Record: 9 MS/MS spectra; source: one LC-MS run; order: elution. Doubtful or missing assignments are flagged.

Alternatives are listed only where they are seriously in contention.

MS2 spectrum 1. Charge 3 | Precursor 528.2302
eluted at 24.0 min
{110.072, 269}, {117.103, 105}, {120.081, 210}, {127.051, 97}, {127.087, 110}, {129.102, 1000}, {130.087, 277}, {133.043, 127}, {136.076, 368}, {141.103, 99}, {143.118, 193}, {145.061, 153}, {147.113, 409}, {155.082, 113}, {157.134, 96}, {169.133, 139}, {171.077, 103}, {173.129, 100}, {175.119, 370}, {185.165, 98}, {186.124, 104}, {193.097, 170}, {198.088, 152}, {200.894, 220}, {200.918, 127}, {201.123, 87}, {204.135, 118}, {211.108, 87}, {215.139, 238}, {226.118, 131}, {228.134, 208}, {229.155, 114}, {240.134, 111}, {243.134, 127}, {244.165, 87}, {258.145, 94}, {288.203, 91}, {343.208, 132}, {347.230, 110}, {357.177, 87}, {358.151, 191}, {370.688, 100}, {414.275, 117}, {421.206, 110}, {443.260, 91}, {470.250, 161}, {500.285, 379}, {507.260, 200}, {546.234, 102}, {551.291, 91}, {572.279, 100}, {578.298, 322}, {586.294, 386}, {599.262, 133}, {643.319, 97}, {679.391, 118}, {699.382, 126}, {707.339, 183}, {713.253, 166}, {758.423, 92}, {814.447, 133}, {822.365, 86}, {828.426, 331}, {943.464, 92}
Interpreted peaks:
* 147.11 = y1
* 347.23 = y3
* 507.26 = y4
* 578.30 = y5
* 707.34 = y6
* 822.37 = y7
* 358.15 = b2
* 546.23 = b4
* 129.10 = y1-H2O
* 130.09 = y1-NH3
* 599.26 = b5-H2O
* 193.10 = a1
* 110.07 = imm(H)
* 133.04 = imm(C(cam))
* 136.08 = imm(Y)
Candidates:
1) [+57.0215]-YHTSASGDEAC[+57.0215]SLK (confidence 0.60)
2) YH[+57.0215]TSASGDEAC[+57.0215]SLK (confidence 0.10)
3) other (confidence 0.30)
The site of the modification is ambiguous.

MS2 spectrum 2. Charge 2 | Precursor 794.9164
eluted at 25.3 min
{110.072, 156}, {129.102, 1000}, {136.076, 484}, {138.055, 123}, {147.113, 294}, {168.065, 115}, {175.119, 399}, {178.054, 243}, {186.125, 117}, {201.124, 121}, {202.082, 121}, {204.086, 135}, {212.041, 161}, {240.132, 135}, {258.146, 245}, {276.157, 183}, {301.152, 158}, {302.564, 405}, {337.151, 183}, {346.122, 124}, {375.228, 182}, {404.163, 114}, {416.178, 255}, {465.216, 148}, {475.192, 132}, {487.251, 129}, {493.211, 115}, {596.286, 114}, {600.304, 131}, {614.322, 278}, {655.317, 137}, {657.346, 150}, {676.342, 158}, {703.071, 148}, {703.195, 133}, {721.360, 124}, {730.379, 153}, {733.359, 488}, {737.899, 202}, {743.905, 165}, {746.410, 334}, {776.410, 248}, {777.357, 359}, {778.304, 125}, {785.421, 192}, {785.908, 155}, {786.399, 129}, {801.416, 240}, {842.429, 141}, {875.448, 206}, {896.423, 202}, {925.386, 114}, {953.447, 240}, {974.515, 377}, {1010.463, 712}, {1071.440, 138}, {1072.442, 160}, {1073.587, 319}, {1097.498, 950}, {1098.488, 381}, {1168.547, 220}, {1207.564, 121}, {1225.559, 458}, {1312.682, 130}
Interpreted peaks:
* 147.11 = y1
* 276.16 = y2
* 375.23 = y3
* 746.41 = y7
* 875.45 = y8
* 974.52 = y9
* 1073.59 = y10
* 730.38 = y14²⁺
* 186.13 = b2
* 301.15 = b3
* 416.18 = b4
* 614.32 = b6
* 842.43 = b8
* 1312.68 = b13
* 721.36 = b14²⁺
* 129.10 = y1-H2O
* 258.15 = y2-H2O
* 1010.46 = b10-H2O
* 785.42 = precursor-H2O²⁺
* 785.91 = precursor-NH3²⁺
Candidates:
1) KGDDVVVEGEGKVEK at M+1 (confidence 0.99)
Elemental formula: C67H114N18O26
Source protein: Uncharacterized protein (GEV33_007306, A0A8J6HB07)
Taxon: Tenebrio molitor

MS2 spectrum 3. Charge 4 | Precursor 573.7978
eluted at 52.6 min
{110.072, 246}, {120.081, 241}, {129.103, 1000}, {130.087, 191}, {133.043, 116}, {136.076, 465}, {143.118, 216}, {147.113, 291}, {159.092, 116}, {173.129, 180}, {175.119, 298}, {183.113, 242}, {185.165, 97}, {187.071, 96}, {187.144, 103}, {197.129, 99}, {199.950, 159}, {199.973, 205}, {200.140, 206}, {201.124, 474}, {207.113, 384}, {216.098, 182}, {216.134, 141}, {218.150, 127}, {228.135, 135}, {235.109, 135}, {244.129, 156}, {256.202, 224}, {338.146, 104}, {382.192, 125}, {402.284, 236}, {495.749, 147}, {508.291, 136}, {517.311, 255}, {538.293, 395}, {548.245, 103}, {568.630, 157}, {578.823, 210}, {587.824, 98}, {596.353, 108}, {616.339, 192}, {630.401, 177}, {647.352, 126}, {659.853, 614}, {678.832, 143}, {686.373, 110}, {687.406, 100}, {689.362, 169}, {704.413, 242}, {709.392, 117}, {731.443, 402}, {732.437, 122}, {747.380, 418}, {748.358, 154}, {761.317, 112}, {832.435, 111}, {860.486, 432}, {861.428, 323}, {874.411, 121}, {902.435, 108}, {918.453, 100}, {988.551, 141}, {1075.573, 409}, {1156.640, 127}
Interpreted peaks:
* 175.12 = y1
* 402.28 = y3
* 517.31 = y4
* 630.40 = y5
* 731.44 = y6
* 860.49 = y7
* 988.55 = y8
* 1075.57 = y9
* 538.29 = y9²⁺
* 587.82 = y10²⁺
* 616.34 = y11²⁺
* 659.85 = y12²⁺
* 709.39 = y13²⁺
* 201.12 = b2
* 874.41 = b7
* 1156.64 = y10-H2O
* 578.82 = y10-H2O²⁺
* 183.11 = b2-H2O
* 173.13 = a2
* 244.13 = internal VSG
* 133.04 = imm(C(cam))
Candidates:
1) ISKEC[+57.0215]QQVSGVSQETIDKVR at M+1 (confidence 0.99)
Elemental formula: C94H163N29O35S

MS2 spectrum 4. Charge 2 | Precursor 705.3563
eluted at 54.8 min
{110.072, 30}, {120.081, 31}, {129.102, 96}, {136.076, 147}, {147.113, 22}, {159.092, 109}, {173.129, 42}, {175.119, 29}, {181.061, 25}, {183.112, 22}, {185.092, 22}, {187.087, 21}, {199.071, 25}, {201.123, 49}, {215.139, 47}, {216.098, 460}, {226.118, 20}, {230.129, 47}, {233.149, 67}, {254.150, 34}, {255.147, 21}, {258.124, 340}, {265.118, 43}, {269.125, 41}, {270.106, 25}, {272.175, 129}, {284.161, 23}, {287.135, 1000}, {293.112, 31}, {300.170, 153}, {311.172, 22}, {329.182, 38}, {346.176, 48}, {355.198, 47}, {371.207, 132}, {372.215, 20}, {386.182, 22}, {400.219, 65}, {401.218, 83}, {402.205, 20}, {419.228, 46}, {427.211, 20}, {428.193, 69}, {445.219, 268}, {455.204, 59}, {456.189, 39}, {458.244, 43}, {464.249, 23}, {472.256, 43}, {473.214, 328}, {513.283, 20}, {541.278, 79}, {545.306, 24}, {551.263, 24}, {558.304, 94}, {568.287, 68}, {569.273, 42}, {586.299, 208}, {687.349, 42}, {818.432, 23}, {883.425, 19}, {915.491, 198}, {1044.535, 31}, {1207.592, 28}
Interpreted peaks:
* 175.12 = y1
* 272.18 = y2
* 545.31 = y5
* 818.43 = y8
* 915.49 = y9
* 458.24 = y9²⁺
* 1044.54 = y10
* 1207.59 = y11
* 201.12 = b2
* 255.15 = y2-NH3
* 183.11 = b2-H2O
* 346.18 = b3-H2O
* 173.13 = a2
* 136.08 = imm(Y)
Candidates:
1) VTYEPSSVSVSPR at M+2 (confidence 0.80)
2) other (confidence 0.20)

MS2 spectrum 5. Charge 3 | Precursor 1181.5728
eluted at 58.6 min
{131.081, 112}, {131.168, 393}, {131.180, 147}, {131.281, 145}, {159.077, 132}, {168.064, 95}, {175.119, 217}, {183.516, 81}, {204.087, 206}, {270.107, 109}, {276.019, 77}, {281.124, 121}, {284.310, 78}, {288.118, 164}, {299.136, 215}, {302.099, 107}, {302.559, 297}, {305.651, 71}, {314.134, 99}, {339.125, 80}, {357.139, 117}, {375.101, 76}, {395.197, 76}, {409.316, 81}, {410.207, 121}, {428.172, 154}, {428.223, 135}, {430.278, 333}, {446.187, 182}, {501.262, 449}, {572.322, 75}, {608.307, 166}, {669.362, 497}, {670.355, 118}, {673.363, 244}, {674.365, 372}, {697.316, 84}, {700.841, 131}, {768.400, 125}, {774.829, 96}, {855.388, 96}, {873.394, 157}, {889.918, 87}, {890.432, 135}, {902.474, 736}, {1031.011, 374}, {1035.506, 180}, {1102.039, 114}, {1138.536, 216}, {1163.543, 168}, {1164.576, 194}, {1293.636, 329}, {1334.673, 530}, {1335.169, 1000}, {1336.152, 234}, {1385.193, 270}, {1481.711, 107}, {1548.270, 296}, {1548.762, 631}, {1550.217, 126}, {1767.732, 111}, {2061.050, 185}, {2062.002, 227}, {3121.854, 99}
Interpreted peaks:
* 501.26 = y4
* 669.36 = y6
* 1293.64 = y12
* 1481.71 = y14
* 2061.05 = y20
* 1031.01 = y20²⁺
* 1102.04 = y22²⁺
* 1334.67 = y27²⁺
* 1385.19 = y28²⁺
* 1548.27 = y31²⁺
* 159.08 = b2
* 288.12 = b3
* 446.19 = b5
* 873.39 = b9
* 1138.54 = b12
* 270.11 = b3-H2O
* 357.14 = b4-H2O
* 428.17 = b5-H2O
* 855.39 = b9-H2O
* 1164.58 = b25-NH3²⁺
* 131.08 = a2
* 1335.17 = y27²⁺ M+1
* 1548.76 = y31²⁺ M+1
Candidates:
1) SAESAPTQTPPAEAAAPPKDAASTPAQEAQPAPQEK at M+2 (confidence 0.90)
Elemental formula: C150H238N42O57
Source protein: glycogenin glucosyltransferase (GEV33_004062, A0A8J6HH77)
Taxon: Tenebrio molitor

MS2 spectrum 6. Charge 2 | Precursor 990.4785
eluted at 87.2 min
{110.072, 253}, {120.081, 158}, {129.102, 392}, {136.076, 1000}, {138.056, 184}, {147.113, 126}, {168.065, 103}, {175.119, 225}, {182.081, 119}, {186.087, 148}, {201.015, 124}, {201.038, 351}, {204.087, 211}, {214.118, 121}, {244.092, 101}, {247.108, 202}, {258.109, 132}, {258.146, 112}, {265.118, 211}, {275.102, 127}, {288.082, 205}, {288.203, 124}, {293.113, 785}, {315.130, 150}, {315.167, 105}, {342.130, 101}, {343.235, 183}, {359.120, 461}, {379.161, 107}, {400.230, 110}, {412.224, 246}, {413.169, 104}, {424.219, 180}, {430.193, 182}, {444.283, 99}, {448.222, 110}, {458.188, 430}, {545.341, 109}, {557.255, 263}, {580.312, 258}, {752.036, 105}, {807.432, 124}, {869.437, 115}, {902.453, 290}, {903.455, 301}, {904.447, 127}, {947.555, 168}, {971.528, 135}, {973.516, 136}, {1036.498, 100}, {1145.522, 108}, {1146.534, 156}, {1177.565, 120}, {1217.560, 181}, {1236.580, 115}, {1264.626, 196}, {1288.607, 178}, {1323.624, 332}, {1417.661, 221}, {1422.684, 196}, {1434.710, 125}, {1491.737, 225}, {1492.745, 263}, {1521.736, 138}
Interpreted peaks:
* 147.11 = y1
* 424.22 = y4
* 580.31 = y6
* 807.43 = y8
* 1036.50 = y10
* 1236.58 = y12
* 1323.62 = y13
* 1422.68 = y14
* 1521.74 = y15
* 288.08 = b3
* 359.12 = b4
* 458.19 = b5
* 557.26 = b6
* 129.10 = y1-H2O
* 904.45 = y9-H2O
* 430.19 = a5
* 214.12 = internal GVG
* 244.09 = internal GDA
* 258.15 = internal VSA
* 315.13 = internal AEN
* 136.08 = imm(Y)
Candidates:
1) DGDAVVVSAENDNIGVGGYK at M+1 (confidence 0.90)
Elemental formula: C83H131N23O33
Source protein: Uncharacterized protein (GEV33_010524, A0A8J6HDV0)
Taxon: Tenebrio molitor

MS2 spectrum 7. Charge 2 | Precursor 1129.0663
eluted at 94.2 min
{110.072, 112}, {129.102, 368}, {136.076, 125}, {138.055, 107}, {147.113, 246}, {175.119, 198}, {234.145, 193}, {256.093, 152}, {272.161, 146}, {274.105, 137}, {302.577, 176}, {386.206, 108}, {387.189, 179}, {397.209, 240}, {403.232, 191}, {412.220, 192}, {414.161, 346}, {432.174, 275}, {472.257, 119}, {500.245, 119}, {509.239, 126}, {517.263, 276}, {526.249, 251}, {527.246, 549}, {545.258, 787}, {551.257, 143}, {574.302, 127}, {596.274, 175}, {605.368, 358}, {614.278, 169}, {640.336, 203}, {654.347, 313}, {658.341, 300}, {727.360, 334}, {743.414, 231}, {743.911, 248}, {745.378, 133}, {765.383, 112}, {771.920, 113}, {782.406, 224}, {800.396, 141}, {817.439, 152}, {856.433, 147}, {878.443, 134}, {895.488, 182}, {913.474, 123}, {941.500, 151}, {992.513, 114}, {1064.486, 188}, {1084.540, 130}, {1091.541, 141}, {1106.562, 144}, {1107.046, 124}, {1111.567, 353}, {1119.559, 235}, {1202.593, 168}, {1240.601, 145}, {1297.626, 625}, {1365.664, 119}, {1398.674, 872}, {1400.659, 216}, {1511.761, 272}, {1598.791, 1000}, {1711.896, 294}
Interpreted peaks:
* 147.11 = y1
* 234.15 = y2
* 397.21 = y3
* 526.25 = y4
* 654.35 = y5
* 782.41 = y6
* 895.49 = y7
* 1111.57 = y9
* 1240.60 = y10
* 1297.63 = y11
* 1398.67 = y12
* 1511.76 = y13
* 1598.79 = y14
* 1711.90 = y15
* 856.43 = y15²⁺
* 941.50 = y17²⁺
* 274.11 = b3
* 432.17 = b5
* 545.26 = b6
* 658.34 = b7
* 745.38 = b8
* 129.10 = y1-H2O
* 765.38 = y6-NH3
* 256.09 = b3-H2O
* 414.16 = b5-H2O
* 527.25 = b6-H2O
* 640.34 = b7-H2O
* 727.36 = b8-H2O
* 517.26 = a6
* 1119.56 = precursor-H2O²⁺
* 272.16 = internal TGL
* 386.21 = internal QKE
* 136.08 = imm(Y)
Candidates:
1) DSATGLISITGESEIQKEYSK at M+1 (confidence 0.99)
Elemental formula: C96H158N24O38
Source protein: Transferrin-like domain-containing protein (GEV33_008718, A0A8J6LC27)
Taxon: Tenebrio molitor

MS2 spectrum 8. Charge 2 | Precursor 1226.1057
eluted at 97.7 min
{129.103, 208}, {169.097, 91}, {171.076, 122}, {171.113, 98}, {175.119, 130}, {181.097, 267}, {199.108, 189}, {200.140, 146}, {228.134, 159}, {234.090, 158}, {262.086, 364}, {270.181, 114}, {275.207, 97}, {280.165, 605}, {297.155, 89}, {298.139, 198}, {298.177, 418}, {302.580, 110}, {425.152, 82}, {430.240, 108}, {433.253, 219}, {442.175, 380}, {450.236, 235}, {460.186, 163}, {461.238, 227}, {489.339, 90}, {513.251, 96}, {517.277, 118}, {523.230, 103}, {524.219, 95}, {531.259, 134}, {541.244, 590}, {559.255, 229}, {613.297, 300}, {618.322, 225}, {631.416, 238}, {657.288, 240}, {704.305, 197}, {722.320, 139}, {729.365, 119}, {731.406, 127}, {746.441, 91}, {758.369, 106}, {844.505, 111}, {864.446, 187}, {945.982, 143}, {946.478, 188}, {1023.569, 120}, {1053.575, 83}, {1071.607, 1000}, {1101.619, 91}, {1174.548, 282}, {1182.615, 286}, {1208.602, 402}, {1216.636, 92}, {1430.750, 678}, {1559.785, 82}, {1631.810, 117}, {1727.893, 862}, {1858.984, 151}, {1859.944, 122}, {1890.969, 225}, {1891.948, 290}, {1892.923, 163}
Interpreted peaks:
* 275.21 = y2
* 489.34 = y4
* 631.42 = y6
* 746.44 = y7
* 1071.61 = y10
* 1430.75 = y13
* 1559.79 = y14
* 1727.89 = y16
* 864.45 = y16²⁺
* 1890.97 = y17
* 945.98 = y17²⁺
* 262.09 = b2
* 460.19 = b4
* 559.26 = b5
* 722.32 = b6
* 129.10 = y1-H2O
* 442.18 = b4-H2O
* 541.24 = b5-H2O
* 704.31 = b6-H2O
* 234.09 = a2
* 531.26 = a5
* 169.10 = internal PA
* 171.11 = internal TP-CO
* 181.10 = internal TP-H2O
* 199.11 = internal TP
* 280.17 = internal PTV-H2O
* 298.14 = internal PAE
* 298.18 = internal PTV
* 461.24 = internal PTVY
* 657.29 = internal PAEPFD
* 946.48 = y17²⁺ M+1
Candidates:
1) C[+57.0215]TPTVYPAEPFDPVEDAATLKK at M+2 (confidence 0.99)
Elemental formula: C110H169N25O36S
Source protein: DNA-directed RNA polymerase subunit (GEV33_012226, A0A8J6L3N3)
Taxon: Tenebrio molitor

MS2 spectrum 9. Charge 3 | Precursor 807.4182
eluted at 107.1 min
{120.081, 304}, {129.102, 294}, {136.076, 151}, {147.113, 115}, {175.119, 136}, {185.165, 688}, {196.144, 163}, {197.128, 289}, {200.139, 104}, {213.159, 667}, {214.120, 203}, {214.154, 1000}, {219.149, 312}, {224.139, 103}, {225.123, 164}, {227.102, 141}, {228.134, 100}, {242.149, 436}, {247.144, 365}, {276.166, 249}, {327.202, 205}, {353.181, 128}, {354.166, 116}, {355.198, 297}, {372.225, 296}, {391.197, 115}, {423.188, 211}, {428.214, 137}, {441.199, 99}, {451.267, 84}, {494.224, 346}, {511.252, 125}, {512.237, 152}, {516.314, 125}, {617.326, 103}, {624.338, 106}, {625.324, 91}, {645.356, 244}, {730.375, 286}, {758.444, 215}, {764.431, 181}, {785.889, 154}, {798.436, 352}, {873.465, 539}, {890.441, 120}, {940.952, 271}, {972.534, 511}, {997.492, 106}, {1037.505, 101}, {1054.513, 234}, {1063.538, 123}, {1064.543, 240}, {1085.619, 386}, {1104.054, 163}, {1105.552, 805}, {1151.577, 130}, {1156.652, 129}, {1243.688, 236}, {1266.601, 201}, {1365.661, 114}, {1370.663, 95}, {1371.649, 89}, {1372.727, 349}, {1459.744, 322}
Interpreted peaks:
* 175.12 = y1
* 451.27 = y3
* 764.43 = y6
* 1105.55 = y9
* 617.33 = y10²⁺
* 1459.74 = y12
* 730.38 = y12²⁺
* 940.95 = y15²⁺
* 997.49 = y16²⁺
* 1054.51 = y17²⁺
* 1104.05 = y18²⁺
* 213.16 = b2
* 785.89 = y13-H2O²⁺
* 1151.58 = y19-H2O²⁺
* 185.17 = a2
* 327.20 = internal LVN
* 355.20 = internal PEK
* 391.20 = internal NLY
* 136.08 = imm(Y)
Candidates:
1) VLVNLYEEPEKPEDALEYIR at M+1 (confidence 0.99)
Elemental formula: C110H171N25O36
Source protein: c-Myc-binding protein (GEV33_006364, A0A8J6LDM2)
Taxon: Tenebrio molitor

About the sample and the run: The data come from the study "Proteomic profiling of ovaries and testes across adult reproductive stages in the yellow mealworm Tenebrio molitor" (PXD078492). The sample analysed here came from Tenebrio molitor. Experimental condition: material: ovary; time: 1 days post-eclosion. Digested with trypsin. Note that the data were acquired on Q Exactive HF with HCD fragmentation.